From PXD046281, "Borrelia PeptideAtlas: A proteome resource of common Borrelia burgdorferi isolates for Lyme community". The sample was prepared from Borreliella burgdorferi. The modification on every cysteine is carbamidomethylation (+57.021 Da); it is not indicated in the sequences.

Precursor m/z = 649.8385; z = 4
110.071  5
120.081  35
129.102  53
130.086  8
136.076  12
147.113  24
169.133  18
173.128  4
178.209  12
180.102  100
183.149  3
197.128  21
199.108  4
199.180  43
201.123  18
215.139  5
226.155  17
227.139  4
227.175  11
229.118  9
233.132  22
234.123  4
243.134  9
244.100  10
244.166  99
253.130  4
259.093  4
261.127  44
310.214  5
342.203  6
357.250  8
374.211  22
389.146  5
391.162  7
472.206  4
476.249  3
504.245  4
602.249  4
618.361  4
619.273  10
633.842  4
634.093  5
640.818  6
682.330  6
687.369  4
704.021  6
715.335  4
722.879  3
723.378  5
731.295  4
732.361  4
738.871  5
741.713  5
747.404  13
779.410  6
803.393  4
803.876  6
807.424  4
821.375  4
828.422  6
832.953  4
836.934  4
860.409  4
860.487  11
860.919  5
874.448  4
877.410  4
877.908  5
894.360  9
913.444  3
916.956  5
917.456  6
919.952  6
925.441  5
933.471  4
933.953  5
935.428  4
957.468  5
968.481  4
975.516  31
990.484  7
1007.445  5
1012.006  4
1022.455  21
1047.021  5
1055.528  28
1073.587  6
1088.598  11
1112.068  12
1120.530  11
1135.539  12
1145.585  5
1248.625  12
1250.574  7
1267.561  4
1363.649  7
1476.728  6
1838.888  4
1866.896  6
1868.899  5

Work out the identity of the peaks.
147.113 y1; 244.166 y2; 357.250 y3; 618.361 y5; 747.404 y6; 860.487 y7; 975.516 y8; 1088.598 y9; 832.953 y13^2; 1012.006 y16^2; 1055.528 y17^2; 704.021 y17^3; 1112.068 y18^2; 741.713 y18^3; 779.410 y19^3; 828.422 y20^3; 261.127 b2; 374.211 b3; 1047.021 b17^2; 129.102 y1-H2O; 130.086 y1-NH3; 226.155 y2-H2O; 227.139 y2-NH3; 197.128 b2-CH4SO; 310.214 b3-CH4SO; 860.409 b14-NH3^2; 916.956 b15-NH3^2; 233.132 a2; 633.842 prec-CH4SO^4; 173.128 internal-IS-CO; 199.180 internal-LI-CO; 201.123 internal-IS; 215.139 internal-IE-CO; 227.175 internal-LI; 229.118 internal-ID; 243.134 internal-IE; 342.203 internal-IDI; 391.162 internal-ENF; 472.206 internal-DIEN; 504.245 internal-IENF; 120.081 imm F; 136.076 imm Y; 634.093 prec-CH4SO^4 isotope; 860.919 b14-NH3^2 isotope; 917.456 b15-NH3^2 isotope

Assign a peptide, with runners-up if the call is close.
IM(ox)LISNEDREYKIDIENFLPK
Confidence: confident

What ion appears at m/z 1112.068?
m/z 1112.068 represents y18^2, namely the last 18 residues (ISNEDREYKIDIENFLPK), charge 2+.

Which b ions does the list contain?
b2, b3 and b17.